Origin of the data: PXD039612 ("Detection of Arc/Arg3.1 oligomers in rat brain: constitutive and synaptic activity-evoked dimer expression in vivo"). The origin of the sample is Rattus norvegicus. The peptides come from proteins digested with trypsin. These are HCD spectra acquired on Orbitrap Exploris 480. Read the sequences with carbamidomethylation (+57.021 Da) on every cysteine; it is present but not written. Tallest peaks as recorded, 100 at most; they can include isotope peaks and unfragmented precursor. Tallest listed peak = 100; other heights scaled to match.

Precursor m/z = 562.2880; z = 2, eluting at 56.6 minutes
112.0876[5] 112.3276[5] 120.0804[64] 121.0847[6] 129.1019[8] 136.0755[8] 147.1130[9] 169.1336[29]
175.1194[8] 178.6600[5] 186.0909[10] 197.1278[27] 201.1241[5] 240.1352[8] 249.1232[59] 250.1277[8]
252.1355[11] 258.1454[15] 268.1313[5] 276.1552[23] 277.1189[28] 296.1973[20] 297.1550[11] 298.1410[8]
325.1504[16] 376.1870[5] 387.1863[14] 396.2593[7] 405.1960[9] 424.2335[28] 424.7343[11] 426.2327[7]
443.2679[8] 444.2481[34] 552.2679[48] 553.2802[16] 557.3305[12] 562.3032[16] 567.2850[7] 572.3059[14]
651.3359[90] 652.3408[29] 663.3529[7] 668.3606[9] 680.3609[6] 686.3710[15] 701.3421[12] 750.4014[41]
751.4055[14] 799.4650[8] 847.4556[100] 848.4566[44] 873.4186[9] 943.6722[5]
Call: FEPVVFEEK - 99%
PTMs: none; Elemental formula: C54H78N10O16; Precursor mass error: +1.5 ppm; Share of listed intensity explained: 75%; Protein match: Inward rectifier potassium channel 4 (Kcnj4, P52190); Residues: 318-326; Species: Rattus norvegicus; Precursor neutral mass: 1122.561 Da
Fragment ions:
847.4556 y7
651.3359 y5
120.0804 immonium F
249.1232 a2
552.2679 y4
848.4566 y7 isotope
750.4014 y6
652.3408 y5 isotope
169.1336 int PV-CO
277.1189 b2
424.2335 y7++
197.1278 int PV
276.1552 y2
296.1973 int PVV
553.2802 p-H2O++
258.1454 y2-H2O
572.3059 b5
387.1863 y3-H2O
751.4055 y6 isotope
424.7343 y7++ isotope
405.1960 y3
147.1130 y1
129.1019 y1-H2O
443.2679 int PVVF
250.1277 a2 isotope
121.0847 immonium F isotope
376.1870 int VFE